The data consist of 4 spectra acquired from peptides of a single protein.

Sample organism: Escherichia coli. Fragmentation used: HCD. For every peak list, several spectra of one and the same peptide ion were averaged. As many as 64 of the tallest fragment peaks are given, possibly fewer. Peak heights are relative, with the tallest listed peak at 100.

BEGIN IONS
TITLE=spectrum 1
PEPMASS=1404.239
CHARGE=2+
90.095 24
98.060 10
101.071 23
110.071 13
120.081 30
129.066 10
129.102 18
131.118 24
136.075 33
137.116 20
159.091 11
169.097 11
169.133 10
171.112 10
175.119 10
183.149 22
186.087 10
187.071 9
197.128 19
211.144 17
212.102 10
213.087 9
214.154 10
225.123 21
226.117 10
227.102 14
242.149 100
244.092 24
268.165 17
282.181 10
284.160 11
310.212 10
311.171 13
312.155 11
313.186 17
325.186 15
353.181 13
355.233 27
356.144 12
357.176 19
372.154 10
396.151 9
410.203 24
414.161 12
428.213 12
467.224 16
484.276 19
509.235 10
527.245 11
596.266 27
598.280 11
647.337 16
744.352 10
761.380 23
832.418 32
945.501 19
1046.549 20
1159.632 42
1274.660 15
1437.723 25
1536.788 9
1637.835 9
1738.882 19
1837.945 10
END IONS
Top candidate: LQLADGSTALVTTVYDLTLANYGLER[Label:13C(6)15N(4)]
Match probability: 0.99
Lower-ranked matches: none found
Assignments: y(4) = 484.276; y(5) = 647.337; y(6) = 761.380; y(7) = 832.418; y(8) = 945.501; y(9) = 1046.549; y(10) = 1159.632; y(11) = 1274.660; y(12) = 1437.723; y(13) = 1536.788; y(14) = 1637.835; y(15) = 1738.882; y(16) = 1837.945; b(2) = 242.149; b(3) = 355.233; y(6)-NH3 = 744.352; b(2)-NH3 = 225.123; a(2) = 214.154; int. GL = 171.112; int. AN = 186.087; int. AD = 187.071; int. ADG = 244.092; int. QLA = 313.186; int. LADG = 357.176; int. QLAD = 428.213; Imm-Q = 101.071; Imm-Y = 136.075

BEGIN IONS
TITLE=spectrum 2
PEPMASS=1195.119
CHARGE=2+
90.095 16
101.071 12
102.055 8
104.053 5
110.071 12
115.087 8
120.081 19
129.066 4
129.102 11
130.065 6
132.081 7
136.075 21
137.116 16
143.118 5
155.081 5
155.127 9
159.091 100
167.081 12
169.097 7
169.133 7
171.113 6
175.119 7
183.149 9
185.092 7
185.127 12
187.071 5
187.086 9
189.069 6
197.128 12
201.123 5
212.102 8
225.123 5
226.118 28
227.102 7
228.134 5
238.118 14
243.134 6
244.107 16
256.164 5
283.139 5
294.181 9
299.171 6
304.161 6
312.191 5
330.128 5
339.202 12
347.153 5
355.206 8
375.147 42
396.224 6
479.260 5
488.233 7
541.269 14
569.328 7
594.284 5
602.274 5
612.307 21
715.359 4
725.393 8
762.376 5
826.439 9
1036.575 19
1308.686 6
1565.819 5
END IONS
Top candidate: MGWLPSAPQLGTNPLTIAGEAEK[Label:13C(6)15N(2)]
Match probability: 0.99
Lower-ranked matches: none found
Assignments: y(1) = 155.127; y(3) = 355.206; y(5) = 541.269; y(6) = 612.307; y(7) = 725.393; y(8) = 826.439; y(10) = 1036.575; y(13) = 1308.686; b(2) = 189.069; b(3) = 375.147; b(4) = 488.233; y(1)-H2O = 137.116; a(3) = 347.153; int. PLT-H2O = 294.181; int. QLG = 299.171; int. PLT = 312.191; int. EAE = 330.128; int. PQL = 339.202; int. PQLG = 396.224; Imm-Q = 101.071; Imm-E = 102.055; Imm-M = 104.053; Imm-W = 159.091

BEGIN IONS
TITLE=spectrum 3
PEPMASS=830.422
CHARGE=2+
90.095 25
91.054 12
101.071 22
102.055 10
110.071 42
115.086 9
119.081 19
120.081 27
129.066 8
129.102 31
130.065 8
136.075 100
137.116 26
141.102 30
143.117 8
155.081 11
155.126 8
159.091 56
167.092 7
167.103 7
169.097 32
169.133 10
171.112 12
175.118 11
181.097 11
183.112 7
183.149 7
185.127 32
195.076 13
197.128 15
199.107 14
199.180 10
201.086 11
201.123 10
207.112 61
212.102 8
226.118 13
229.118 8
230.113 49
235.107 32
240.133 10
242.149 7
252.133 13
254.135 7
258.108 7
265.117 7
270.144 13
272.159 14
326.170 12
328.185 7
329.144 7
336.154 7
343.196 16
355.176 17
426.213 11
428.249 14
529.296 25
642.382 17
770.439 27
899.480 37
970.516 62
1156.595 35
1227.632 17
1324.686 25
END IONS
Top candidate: AYTPAWAEQITGVSR[Label:13C(6)15N(4)]
Match probability: 0.99
Lower-ranked matches: none found
Assignments: y(1) = 185.127; y(2) = 272.159; y(4) = 428.249; y(5) = 529.296; y(6) = 642.382; y(7) = 770.439; y(8) = 899.480; y(9) = 970.516; y(10) = 1156.595; y(11) = 1227.632; y(12) = 1324.686; b(2) = 235.107; b(3) = 336.154; a(2) = 207.112; int. PA-CO = 141.102; int. PA = 169.097; int. TP-CO = 171.112; int. TP-H2O = 181.097; int. TP = 199.107; int. AE = 201.086; int. EQ-CO = 230.113; int. QI = 242.149; int. TPA-H2O = 252.133; int. EQ = 258.108; int. YT = 265.117; int. TPA = 270.144; int. AEQ = 329.144; int. QIT = 343.196; int. PAW = 355.176; int. PAWA = 426.213; Imm-Q = 101.071; Imm-E = 102.055; Imm-Y = 136.075; Imm-W = 159.091

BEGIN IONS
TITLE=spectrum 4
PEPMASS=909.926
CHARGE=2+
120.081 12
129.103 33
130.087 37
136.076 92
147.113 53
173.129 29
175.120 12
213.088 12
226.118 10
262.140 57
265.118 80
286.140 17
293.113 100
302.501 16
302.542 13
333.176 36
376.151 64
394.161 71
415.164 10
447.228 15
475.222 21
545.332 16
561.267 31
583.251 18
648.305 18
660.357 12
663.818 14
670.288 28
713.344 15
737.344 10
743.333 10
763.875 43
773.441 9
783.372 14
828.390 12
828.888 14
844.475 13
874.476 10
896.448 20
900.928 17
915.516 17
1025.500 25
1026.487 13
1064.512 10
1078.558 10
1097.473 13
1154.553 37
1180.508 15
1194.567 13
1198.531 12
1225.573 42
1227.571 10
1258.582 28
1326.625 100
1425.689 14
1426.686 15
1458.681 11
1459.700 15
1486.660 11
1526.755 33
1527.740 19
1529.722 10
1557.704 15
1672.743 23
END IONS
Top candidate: YETVTAEELLSPMADK with a sodium ion in place of a proton (+21.982 Da); the site is not settled
Match probability: 0.99
Lower-ranked matches: none found
Assignments: y(1) = 147.113; y(2) = 262.140; y(3) = 333.176; y(5) = 561.267; y(6) = 648.305; y(8) = 874.476; y(9) = 1025.500; y(10) = 1154.553; y(11) = 1225.573; y(12) = 1326.625; y(12)++ = 663.818; y(13) = 1425.689; y(13)++ = 713.344; y(14) = 1526.755; y(14)++ = 763.875; y(15)++ = 828.390; b(2) = 293.113; b(3) = 394.161; b(11) = 1258.582; b(13) = 1486.660; b(14) = 1557.704; b(15) = 1672.743; y(1)-H2O = 129.103; y(1)-NH3 = 130.087; b(3)-H2O = 376.151; b(4)-H2O = 475.222; a(2) = 265.118; a(13) = 1458.681; a(14) = 1529.722; parent-H2O++ = 900.928; int. PMAD = 415.164; Imm-Y = 136.076; y(15)++ isotope = 828.888; y(9) isotope = 1026.487; y(13) isotope = 1426.686; a(13) isotope = 1459.700; y(14) isotope = 1527.740

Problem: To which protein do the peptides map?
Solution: Respiratory nitrate reductase 1 alpha chain (narG, P09152).

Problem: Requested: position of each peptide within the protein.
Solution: LQLADGSTALVTTVYDLTLANYGLER (461-486), AYTPAWAEQITGVSR (502-516), YETVTAEELLSPMADK (621-636), MGWLPSAPQLGTNPLTIAGEAEK (653-675).

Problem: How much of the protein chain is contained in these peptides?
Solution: The coverage comes to 80 of 1247 residues, or 6%.